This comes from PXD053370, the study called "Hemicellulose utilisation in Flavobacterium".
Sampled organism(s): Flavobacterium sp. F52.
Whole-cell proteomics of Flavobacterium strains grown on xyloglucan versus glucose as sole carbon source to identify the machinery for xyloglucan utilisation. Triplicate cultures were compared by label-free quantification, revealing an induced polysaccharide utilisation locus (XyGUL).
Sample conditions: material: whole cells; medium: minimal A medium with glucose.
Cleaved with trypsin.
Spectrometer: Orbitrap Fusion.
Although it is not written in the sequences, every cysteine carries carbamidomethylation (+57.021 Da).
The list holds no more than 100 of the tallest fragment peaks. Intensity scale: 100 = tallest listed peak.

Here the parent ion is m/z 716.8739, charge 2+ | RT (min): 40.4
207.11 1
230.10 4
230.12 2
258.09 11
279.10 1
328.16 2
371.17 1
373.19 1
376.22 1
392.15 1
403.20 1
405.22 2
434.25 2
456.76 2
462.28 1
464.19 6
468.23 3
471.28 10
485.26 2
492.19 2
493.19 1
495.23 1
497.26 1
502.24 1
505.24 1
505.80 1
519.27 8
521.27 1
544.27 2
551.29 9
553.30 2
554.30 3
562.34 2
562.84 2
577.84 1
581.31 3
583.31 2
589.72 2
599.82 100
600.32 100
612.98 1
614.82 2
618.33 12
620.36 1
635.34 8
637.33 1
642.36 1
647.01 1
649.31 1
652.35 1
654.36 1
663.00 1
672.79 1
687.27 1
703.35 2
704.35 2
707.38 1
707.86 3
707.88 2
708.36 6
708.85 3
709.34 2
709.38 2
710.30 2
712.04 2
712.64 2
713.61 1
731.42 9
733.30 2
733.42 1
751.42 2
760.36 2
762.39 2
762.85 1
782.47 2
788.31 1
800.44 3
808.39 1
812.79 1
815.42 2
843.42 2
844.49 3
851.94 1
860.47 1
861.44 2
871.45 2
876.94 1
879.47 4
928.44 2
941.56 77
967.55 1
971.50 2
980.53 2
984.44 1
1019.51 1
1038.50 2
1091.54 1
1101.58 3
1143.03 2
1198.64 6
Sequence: YAPCPLLVNMVR
Conf.: almost certain
PTMs: only the fixed ones
Molecular formula: C64H105N17O16S2
Observed mass: 1431.733 Da
Identified fragments: 600.32 [y10(2+) 13C], 599.82 [y10(2+)], 941.56 [y8], 618.33 [y5], 258.09 [PC internal], 471.28 [y8(2+)], 551.29 [y9(2+)], 731.42 [y6], 635.34 [y11(2+)], 519.27 [y4], 1198.64 [y10], 708.36 [parent-NH3(2+)], 464.19 [a4], 1101.58 [y9], 844.49 [y7], 581.31 [PCPLL internal], 468.23 [PCPL internal], 405.22 [y3], 707.88 [parent-H2O(2+)], 492.19 [b4], 815.42 [b7], 371.17 [CPL internal], 207.11 [a2], 502.24 [y4-NH3]